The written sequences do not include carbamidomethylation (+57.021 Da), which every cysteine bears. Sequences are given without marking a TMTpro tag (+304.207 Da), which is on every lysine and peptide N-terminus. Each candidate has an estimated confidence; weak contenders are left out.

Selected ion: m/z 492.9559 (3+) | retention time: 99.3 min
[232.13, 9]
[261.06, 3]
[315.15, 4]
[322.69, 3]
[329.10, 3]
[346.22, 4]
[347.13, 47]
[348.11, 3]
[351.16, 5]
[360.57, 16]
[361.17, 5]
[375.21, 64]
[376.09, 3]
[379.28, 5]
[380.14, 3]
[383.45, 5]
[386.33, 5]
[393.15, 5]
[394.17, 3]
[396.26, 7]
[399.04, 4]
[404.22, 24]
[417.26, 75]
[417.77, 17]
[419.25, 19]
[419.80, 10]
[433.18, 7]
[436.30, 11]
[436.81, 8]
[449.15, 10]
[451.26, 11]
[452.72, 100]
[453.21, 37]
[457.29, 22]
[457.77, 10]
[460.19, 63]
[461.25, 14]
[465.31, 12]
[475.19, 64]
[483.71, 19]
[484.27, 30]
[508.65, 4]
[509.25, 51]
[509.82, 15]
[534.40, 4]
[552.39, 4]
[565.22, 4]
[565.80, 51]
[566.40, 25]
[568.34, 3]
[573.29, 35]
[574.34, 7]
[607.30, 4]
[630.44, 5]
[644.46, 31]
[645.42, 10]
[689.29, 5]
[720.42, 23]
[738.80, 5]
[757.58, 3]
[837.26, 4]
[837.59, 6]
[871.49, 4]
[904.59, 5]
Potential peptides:
* AACLLALLDGR | 0.99
Mods: only the fixed ones; Elemental formula: C58[13C]7H114N16[15N]2O18S; Calculated mass: 1475.8455 Da; Precursor mass error: +0.3 ppm; Matched intensity: 52%; Bond coverage: 7 of 10; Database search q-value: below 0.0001; Measured neutral mass: 1475.846 Da; Order taken from the database: A1-C3, G10-R11
Explained peaks:
[232.13, 9] y2+
[261.06, 3] unassigned
[315.15, 4] unassigned
[322.69, 3] y6++
[329.10, 3] y3-H2O+
[346.22, 4] unassigned
[347.13, 47] y3+
[348.11, 3] unassigned
[351.16, 5] unassigned
[360.57, 16] unassigned
[361.17, 5] unassigned
[375.21, 64] unassigned
[376.09, 3] unassigned
[379.28, 5] y7++
[380.14, 3] unassigned
[383.45, 5] unassigned
[386.33, 5] unassigned
[393.15, 5] unassigned
[394.17, 3] unassigned
[396.26, 7] unassigned
[399.04, 4] unassigned
[404.22, 24] unassigned
[417.26, 75] b5++
[417.77, 17] unassigned
[419.25, 19] a2+
[419.80, 10] unassigned
[433.18, 7] unassigned
[436.30, 11] unassigned
[436.81, 8] unassigned
[449.15, 10] unassigned
[451.26, 11] unassigned
[452.72, 100] b6++
[453.21, 37] unassigned
[457.29, 22] unassigned
[457.77, 10] unassigned
[460.19, 63] y4+
[461.25, 14] y4+ isotope
[465.31, 12] unassigned
[475.19, 64] unassigned
[483.71, 19] unassigned
[484.27, 30] unassigned
[508.65, 4] unassigned
[509.25, 51] b7++
[509.82, 15] unassigned
[534.40, 4] unassigned
[552.39, 4] unassigned
[565.22, 4] unassigned
[565.80, 51] b8++
[566.40, 25] unassigned
[568.34, 3] unassigned
[573.29, 35] y5+
[574.34, 7] y5+ isotope
[607.30, 4] b3+
[630.44, 5] unassigned
[644.46, 31] y6+
[645.42, 10] y6+ isotope
[689.29, 5] unassigned
[720.42, 23] b4+
[738.80, 5] unassigned
[757.58, 3] y7+
[837.26, 4] unassigned
[837.59, 6] unassigned
[871.49, 4] unassigned
[904.59, 5] b6+

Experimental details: This one is from Streptomyces formicae. Conditions of this sample: material: whole-cell biomass; medium: SFM agar; time: 5 days growth. Proteins were proteolysed with trypsin. Mass spectrometer Orbitrap Eclipse, fragmentation CID. Low-resolution MS/MS; allow 0.5 m/z on fragment masses.